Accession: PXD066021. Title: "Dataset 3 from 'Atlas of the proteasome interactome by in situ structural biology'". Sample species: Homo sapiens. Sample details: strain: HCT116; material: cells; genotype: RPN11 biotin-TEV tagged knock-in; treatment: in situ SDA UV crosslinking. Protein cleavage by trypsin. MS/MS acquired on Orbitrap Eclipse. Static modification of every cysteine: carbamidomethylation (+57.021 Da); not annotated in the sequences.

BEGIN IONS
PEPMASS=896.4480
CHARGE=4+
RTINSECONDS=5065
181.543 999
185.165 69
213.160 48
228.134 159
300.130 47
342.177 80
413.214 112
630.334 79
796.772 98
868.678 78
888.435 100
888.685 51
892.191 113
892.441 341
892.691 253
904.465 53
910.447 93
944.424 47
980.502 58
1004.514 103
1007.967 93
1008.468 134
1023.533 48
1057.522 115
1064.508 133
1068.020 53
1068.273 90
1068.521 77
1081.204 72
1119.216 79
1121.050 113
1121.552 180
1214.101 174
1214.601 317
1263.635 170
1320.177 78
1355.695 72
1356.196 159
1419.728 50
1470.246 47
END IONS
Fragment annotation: y8 (910.447); y9 +L (1023.533); y11^2 +VH (630.334); y17^2 (1007.967); y18^2 +L (1064.508); y19^2 +L (1121.050); y21^2 +SV (1214.101); y22^2 +V (1263.635); y23^2 +I (1320.177); y24^2 +A (1355.695); y25^2 +Q (1419.728); y26^2 +T (1470.246); y26^3 (980.502); y29^3 +ACA (1081.204); y30^3 +N (1119.216); b2 +IN (228.134); b3 +N (342.177); b4 +A (413.214); b9 (944.424); y8-H2O (892.441); precursor-NH3^4 (892.191); internal IV-CO (185.165); internal IV (213.160); internal NNA (300.130); y17^2 iso1 (1008.468); y19^2 iso1 (1121.552); y21^2 iso1 (1214.601); y24^2 iso1 (1356.196)
Proposed peptide: INNACATQAIVSVLLNCTHQDVHLGETLSEFK
Conf.: fairly confident, 90%
Lower-ranked matches: n/a
PTMs: only the fixed ones | Calculated mass: 3581.7607 Da | Explained intensity: 60% | Source protein: Ubiquitin carboxyl-terminal hydrolase isozyme L5 (UCHL5, Q9Y5K5) | Position in protein: 84-115 | Species: Homo sapiens | Measured neutral mass: 3581.763 Da | Termini: one end was not made by the enzyme | Order taken from the database: I1-N2, C5-A6, S12-V13, N16-D21, V22-H23, G25-K32